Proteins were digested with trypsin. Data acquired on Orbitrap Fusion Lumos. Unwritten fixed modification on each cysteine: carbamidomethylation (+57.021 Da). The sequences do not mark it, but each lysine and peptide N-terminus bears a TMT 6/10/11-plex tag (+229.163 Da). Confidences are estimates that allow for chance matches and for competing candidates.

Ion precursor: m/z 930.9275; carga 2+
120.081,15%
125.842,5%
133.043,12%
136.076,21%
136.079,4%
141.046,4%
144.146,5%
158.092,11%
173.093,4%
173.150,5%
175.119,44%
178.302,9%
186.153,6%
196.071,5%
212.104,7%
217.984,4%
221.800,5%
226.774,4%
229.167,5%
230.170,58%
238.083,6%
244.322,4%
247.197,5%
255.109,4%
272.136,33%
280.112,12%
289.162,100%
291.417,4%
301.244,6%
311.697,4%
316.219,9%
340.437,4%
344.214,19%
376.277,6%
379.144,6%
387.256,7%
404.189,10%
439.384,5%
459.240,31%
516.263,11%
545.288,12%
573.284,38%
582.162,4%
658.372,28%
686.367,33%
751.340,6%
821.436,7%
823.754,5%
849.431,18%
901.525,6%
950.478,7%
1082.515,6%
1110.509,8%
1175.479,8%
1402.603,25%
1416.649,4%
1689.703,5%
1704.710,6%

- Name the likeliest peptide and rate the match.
  NDGGIYTCFAEN[Deamidated]NR (99%)

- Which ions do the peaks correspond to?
  175.12 y1, 289.16 y2, 404.19 y3, 751.34 y6, 1175.48 y9, 1402.60 y12, 344.21 b1, 459.24 b2, 516.26 b3, 573.28 b4, 686.37 b5, 849.43 b6, 950.48 b7, 1110.51 b8, 158.09 y1-NH3, 272.14 y2-NH3, 316.22 a1, 545.29 a4, 658.37 a5, 821.44 a6, 1082.52 a8, 379.14 internal-CFA, 120.08 immonium F, 133.04 immonium C(cam), 136.08 immonium Y, 230.17 intact tag

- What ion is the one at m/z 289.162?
  The ion at m/z 289.162 is y2, corresponding to the last 2 residues (NR), charge 1+.